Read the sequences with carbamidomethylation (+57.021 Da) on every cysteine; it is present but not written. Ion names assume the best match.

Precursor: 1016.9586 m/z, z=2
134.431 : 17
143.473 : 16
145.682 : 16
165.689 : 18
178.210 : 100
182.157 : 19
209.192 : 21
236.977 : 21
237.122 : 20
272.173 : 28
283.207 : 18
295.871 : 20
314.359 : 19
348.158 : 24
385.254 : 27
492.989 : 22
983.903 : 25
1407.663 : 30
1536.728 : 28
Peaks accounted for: 272.173 y2 +PR | 385.254 y3 +I | 1407.663 y13 | 1536.728 y14 +E | 348.158 b3-H2O | 237.122 a2
Best match: TYTMEGGCGTEQYGIIPR [0.60]
Observed mass: 2031.903 Da

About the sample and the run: The study's record names Spodoptera frugiperda and Trichoplusia ni. Recorded for this sample: strain: High Five; material: cells; extract: tryptic peptides, high pH reversed-phase prefractionated; method: MaxQuant Andromeda peak list, HCD FTMS. The digesting enzyme was trypsin. The software merged each recognised isotope cluster into one peak at charge 1.